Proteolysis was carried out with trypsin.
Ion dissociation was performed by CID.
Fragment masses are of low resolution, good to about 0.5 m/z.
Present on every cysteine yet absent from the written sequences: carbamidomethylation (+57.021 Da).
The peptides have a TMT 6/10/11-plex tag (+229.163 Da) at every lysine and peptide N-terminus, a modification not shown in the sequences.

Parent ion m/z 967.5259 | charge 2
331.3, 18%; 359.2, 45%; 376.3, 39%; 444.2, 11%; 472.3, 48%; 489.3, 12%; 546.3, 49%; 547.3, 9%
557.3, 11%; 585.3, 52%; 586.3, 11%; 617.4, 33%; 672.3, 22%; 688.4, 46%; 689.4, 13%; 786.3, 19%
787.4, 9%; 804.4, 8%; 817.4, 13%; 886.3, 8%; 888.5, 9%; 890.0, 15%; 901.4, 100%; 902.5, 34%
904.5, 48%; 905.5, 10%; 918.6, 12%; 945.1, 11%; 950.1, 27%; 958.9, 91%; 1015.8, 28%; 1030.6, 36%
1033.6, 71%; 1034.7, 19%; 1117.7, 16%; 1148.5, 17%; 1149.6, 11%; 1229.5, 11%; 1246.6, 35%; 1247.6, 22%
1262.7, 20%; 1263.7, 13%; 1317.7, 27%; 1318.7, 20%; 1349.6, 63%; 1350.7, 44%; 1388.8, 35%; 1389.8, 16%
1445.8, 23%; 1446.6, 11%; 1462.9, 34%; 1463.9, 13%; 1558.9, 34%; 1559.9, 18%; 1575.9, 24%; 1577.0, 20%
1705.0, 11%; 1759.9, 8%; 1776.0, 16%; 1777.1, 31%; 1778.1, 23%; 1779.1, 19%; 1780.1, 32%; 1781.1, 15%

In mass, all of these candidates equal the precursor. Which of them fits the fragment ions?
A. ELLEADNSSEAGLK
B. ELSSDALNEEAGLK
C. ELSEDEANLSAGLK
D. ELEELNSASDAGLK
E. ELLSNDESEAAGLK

Candidate E.

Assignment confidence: confident
Matched peaks: a1 at 331.3, b1 at 359.2, y1 at 376.3, a2 at 444.2, b2 at 472.3, y2 at 489.3, y3 at 546.3, y3 isotope at 547.3, a3 at 557.3, b3 at 585.3, b3 isotope at 586.3, y4 at 617.4, b4 at 672.3, y5 at 688.4, y5 isotope at 689.4, b5 at 786.3, b5 isotope at 787.4, y6 at 817.4, y7-H2O at 886.3, b6 at 901.4, b6 isotope at 902.5, y7 at 904.5, y7 isotope at 905.5, parent-H2O++ at 958.9, b7 at 1030.6, y8 at 1033.6, y8 isotope at 1034.7, y9 at 1148.5, y9 isotope at 1149.6, b9-NH3 at 1229.5, b9 at 1246.6, b9 isotope at 1247.6, y10 at 1262.7, y10 isotope at 1263.7, b10 at 1317.7, b10 isotope at 1318.7, y11 at 1349.6, y11 isotope at 1350.7, b11 at 1388.8, b11 isotope at 1389.8, b12 or y12-NH3 at 1445.8, y12 at 1462.9, y12 isotope at 1463.9, b13 at 1558.9, b13 isotope at 1559.9, y13 at 1575.9, y13 isotope at 1577.0